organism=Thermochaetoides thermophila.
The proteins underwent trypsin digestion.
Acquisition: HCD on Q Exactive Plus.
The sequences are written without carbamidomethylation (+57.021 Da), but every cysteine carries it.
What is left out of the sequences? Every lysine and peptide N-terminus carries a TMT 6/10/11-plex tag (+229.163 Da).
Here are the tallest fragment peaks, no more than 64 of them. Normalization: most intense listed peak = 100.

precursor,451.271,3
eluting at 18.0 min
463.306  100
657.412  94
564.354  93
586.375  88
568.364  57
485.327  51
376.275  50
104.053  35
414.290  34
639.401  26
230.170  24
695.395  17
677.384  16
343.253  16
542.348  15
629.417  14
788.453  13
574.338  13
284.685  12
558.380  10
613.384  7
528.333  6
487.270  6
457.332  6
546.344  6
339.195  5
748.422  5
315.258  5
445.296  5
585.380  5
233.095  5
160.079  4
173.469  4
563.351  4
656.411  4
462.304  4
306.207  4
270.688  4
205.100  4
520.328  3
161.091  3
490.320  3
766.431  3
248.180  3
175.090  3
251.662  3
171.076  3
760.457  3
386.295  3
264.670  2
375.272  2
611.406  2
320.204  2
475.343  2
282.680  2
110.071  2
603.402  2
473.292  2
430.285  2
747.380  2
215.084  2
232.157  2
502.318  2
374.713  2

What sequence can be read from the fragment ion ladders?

The precursor m/z of 451.271 at charge 3+ translates to a neutral mass of 1350.791 Da.

y series (read from the C-terminus; start 19.018, water plus a proton):
y1 376.275: +357.257 = K(+229.16)
y2 463.306: +87.031 = S
y3 564.354: +101.048 = T
y4 695.395: +131.041 = M
y5 766.431: +71.036 = A
What remains between the final y ion and the whole peptide (MH+)? 585.37 = residues not identified by this step

Stepping through the b ions from the N-terminus, beginning from a proton (1.007):
b1 343.253: +342.246 = L/I with the terminal +229.16
b2 414.290: +71.037 = A
b3 485.327: +71.037 = A
b4 586.375: +101.048 = T
b5 657.412: +71.037 = A
b6 788.453: +131.041 = M
Taking water and the last b ion from MH+ leaves 545.33 = residues not identified by this step

The match is LAATAMTSK (calculated mass 1350.795 Da). The ladders do not distinguish L from I.

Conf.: almost certain, 99%
Fragment annotation:
| m/z | ion |
|---|---|
| 104.053 | immonium M |
| 205.100 | internal MT-CO |
| 215.084 | internal MT-H2O |
| 230.170 | cleaved tag |
| 232.157 | y2(2+) |
| 233.095 | internal MT |
| 282.680 | y3(2+) |
| 315.258 | a1 |
| 339.195 | y4-H2O(2+) |
| 343.253 | b1 |
| 374.713 | y5-H2O(2+) |
| 376.275 | y1 |
| 386.295 | a2 |
| 414.290 | b2 |
| 445.296 | y2-H2O |
| 457.332 | a3 |
| 463.306 | y2 |
| 485.327 | b3 |
| 546.344 | y3-H2O |
| 558.380 | a4 |
| 564.354 | y3 |
| 568.364 | b4-H2O |
| 586.375 | b4 |
| 629.417 | a5 |
| 639.401 | b5-H2O |
| 657.412 | b5 |
| 677.384 | y4-H2O |
| 695.395 | y4 |
| 748.422 | y5-H2O |
| 760.457 | a6 |
| 766.431 | y5 |
| 788.453 | b6 |